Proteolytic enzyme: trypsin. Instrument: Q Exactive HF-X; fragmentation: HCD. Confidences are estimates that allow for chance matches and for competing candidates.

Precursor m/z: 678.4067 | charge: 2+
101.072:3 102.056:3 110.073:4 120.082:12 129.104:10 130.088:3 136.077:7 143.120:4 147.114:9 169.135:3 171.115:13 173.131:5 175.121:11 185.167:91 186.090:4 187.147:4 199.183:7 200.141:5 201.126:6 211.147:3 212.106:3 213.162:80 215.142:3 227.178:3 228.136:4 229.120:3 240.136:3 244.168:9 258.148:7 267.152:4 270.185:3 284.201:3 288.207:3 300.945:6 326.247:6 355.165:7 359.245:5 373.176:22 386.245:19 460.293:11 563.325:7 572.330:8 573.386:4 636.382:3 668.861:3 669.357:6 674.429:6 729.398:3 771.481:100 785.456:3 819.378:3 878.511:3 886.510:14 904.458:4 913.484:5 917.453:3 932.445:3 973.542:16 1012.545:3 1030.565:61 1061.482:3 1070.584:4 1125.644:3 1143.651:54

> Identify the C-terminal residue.
The residue is arginine (R).

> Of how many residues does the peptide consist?
Number of residues: 13.

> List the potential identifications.
LVLGSDPTLTAIR
Certainty: 0.99

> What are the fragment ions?
175.121 = y1 | 288.207 = y2 | 359.245 = y3 | 460.293 = y4 | 674.429 = y6 | 771.481 = y7 | 386.245 = y7++ | 886.510 = y8 | 973.542 = y9 | 1030.565 = y10 | 1143.651 = y11 | 572.330 = y11++ | 213.162 = b2 | 326.247 = b3 | 1012.545 = y10-H2O | 1125.644 = y11-H2O | 563.325 = y11-H2O++ | 878.511 = b9-H2O | 185.167 = a2 | 143.120 = int LG-CO | 171.115 = int LG | 187.147 = int TL-CO | 215.142 = int TL | 240.136 = int LGS-H2O | 258.148 = int LGS | 270.185 = int VLG | 373.176 = int LGSD

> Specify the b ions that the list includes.
b2 and b3.

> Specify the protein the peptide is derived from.
Ribosomal L7Ae/L30e/S12e/Gadd45 family protein (KII88_00885, A0AB35FX25, Leuconostoc gelidum), residues 21 to 33.

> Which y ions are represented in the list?
y1, y2, y3, y4, y6, y7, y8, y9, y10 and y11.